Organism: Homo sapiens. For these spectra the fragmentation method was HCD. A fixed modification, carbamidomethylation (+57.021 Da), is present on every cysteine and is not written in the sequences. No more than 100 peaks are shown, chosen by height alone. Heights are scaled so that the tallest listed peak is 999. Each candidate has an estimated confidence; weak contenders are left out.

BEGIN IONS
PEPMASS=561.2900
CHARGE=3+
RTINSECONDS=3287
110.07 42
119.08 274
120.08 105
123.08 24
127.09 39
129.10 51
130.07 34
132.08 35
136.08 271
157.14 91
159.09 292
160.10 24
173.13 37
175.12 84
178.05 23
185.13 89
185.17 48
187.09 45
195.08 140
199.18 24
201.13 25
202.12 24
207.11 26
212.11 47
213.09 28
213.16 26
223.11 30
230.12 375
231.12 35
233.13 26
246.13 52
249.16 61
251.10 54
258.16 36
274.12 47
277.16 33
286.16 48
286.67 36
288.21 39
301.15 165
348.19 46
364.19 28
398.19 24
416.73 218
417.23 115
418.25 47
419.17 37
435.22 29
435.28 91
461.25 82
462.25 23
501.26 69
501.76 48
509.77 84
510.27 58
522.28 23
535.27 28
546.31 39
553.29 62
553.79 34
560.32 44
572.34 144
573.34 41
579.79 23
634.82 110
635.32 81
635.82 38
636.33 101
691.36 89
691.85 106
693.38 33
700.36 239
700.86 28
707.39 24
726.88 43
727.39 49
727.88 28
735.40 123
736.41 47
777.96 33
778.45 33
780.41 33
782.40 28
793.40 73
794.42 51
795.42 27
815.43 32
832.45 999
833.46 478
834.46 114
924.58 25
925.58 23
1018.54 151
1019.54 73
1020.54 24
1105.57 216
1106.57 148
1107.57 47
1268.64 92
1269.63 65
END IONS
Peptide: TQALYSWPYHFLR
Assignment confidence: almost certain, 99%
Molecular formula: C82H112N20O19; Theoretical neutral mass: 1680.8413 Da; Error: +4.1 ppm; Explained intensity: 75%; Bond coverage: 11 of 12; Protein's organism: Homo sapiens; Observed mass: 1680.848 Da; Order not fixed by the main ion series: T1-Q2
Fragment assignments:
832.45,y6
833.46,y6 iso1
230.12,b2
159.09,Imm-W
136.08,Imm-Y
416.73,y6++
1105.57,y8
301.15,b3
1018.54,y7
1106.57,y8 iso1
572.34,y4
735.40,y5
417.23,y6++ iso1
834.46,y6 iso2
634.82,y9++
120.08,Imm-F
1268.64,y9
435.28,y3
157.14,int AL-CO
691.36,y10++
185.13,int AL
175.12,y1
509.77,y7++
635.32,y9++ iso1
1019.54,y7 iso1
501.26,y7-NH3++
1269.63,y9 iso1
553.29,y8++
249.16,int LY-CO
510.27,y7++ iso1
251.10,int YS
246.13,int SW-CO
727.39,y11++ iso1
501.76,y7-NH3++ iso1
418.25,y3-NH3
736.41,y5 iso1
212.11,b2-H2O
274.12,int SW
1107.57,y8 iso2
348.19,int ALY
726.88,y11++
110.07,Imm-H
573.34,y4 iso1
288.21,y2
635.82,y9++ iso2
286.67,y4++
231.12,b2 iso1
553.79,y8++ iso1
277.16,int LY
815.43,y6-NH3
223.11,int YS-CO
782.40,y12-NH3++
364.19,int LYS
213.09,b2-NH3
727.88,y11++ iso2
202.12,a2
160.10,Imm-W iso1
1020.54,y7 iso2
398.19,int PYH